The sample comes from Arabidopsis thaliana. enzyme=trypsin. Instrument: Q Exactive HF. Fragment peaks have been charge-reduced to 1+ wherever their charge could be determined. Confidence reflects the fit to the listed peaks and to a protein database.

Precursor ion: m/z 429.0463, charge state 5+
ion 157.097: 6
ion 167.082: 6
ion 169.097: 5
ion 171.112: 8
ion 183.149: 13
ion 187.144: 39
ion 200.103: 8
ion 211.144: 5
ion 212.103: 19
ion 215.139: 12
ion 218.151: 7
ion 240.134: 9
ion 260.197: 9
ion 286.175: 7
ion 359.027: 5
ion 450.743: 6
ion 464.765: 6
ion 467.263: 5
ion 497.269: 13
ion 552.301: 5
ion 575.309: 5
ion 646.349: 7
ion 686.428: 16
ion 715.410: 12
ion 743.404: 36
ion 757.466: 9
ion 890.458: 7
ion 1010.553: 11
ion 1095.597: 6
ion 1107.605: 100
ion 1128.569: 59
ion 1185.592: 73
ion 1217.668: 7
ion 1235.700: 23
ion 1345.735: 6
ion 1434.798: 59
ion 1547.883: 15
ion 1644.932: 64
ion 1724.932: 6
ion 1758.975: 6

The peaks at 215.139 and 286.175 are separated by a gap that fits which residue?
The match is alanine (A): gap 71.036, residue mass 71.037.

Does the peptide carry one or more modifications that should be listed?
No, none.

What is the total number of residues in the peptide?
Number of residues: 20.

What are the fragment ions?
218.151 → y2 +AK
1010.553 → y9
1107.605 → y10 +P
1235.700 → y11 +K
1434.798 → y13 +AQ
1547.883 → y14 +I
1644.932 → y15 +P
1758.975 → y16 +N
215.139 → b2 +TI
286.175 → b3 +A
497.269 → b5 +PN
187.144 → a2
169.097 → int. AP
183.149 → int. PI-CO
200.103 → int. AQ
211.144 → int. PI
212.103 → int. PN
240.134 → int. PAA

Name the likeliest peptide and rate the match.
TIAPNPIAQKPAAYRPPHAK [99%]

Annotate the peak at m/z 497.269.
Ion: b5. m/z: 497.269. Corresponds to the first 5 residues (TIAPN), charge 1+.

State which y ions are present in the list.
y2, y9, y10, y11, y13, y14, y15 and y16.